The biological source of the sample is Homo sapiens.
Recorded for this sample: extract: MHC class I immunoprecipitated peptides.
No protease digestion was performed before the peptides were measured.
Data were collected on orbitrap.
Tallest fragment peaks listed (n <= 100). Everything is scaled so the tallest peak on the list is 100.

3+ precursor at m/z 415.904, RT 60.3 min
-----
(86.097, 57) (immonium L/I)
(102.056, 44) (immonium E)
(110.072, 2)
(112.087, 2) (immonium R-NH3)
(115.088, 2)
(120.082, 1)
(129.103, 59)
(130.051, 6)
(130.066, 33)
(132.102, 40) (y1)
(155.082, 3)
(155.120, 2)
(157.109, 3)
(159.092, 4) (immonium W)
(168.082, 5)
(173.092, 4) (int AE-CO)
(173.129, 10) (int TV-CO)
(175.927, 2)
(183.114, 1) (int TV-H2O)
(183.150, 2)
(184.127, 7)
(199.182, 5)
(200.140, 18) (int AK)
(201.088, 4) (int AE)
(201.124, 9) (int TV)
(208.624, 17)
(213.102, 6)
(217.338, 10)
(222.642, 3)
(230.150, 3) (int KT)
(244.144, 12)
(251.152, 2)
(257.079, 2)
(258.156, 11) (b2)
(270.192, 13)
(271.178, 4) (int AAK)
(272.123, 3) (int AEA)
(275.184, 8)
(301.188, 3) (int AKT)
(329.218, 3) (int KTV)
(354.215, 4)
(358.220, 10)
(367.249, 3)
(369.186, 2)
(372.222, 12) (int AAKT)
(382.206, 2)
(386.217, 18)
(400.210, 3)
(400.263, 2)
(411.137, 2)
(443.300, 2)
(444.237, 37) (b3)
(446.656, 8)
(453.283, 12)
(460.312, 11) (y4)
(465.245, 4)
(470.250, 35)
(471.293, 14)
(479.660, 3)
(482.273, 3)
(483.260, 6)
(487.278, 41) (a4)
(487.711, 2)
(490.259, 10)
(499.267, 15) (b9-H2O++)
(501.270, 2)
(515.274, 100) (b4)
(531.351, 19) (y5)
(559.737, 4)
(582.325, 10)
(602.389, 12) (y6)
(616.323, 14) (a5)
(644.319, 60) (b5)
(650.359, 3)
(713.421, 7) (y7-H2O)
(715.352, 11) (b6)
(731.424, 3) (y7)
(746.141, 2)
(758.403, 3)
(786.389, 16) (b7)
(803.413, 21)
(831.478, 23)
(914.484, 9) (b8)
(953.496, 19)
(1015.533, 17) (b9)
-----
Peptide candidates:
* RTWAEAAKTVL (99%)
Molecular formula: C56H92N16O16
Monoisotopic mass: 1244.6877 Da
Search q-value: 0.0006
Species: Homo sapiens
Precursor neutral mass: 1244.690 Da
Stretches of unproven order: R1-T2